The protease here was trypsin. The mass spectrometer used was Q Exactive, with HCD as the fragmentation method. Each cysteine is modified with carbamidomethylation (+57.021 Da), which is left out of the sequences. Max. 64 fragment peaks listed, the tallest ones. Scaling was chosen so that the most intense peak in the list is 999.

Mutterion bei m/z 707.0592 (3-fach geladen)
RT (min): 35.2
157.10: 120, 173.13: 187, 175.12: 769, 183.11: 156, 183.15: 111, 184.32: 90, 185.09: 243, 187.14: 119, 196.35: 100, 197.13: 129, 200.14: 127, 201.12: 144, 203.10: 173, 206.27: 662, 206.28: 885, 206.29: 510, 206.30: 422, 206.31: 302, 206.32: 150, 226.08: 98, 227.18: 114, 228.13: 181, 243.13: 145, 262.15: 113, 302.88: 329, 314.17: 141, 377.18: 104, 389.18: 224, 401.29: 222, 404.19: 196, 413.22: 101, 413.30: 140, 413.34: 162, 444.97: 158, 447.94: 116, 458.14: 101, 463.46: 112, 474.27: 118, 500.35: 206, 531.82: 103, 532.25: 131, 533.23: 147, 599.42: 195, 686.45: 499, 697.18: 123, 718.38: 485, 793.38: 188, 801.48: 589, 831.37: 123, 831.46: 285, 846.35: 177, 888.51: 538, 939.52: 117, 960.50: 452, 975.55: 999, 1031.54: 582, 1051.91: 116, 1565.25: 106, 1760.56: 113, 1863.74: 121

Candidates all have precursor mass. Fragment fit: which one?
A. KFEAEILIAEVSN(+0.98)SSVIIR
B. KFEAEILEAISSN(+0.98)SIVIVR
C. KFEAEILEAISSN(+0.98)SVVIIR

C, i.e. KFEAEILEAISSN(+0.98)SVVIIR.

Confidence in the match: near certain
Assignments: 175.12 [y(1)]; 401.29 [y(3)]; 500.35 [y(4)]; 599.42 [y(5)]; 686.45 [y(6)]; 801.48 [y(7)]; 888.51 [y(8)]; 975.55 [y(9)]; 718.38 [b(6)]; 831.46 [b(7)]; 960.50 [b(8)]; 1031.54 [b(9)]; 314.17 [internal AEI]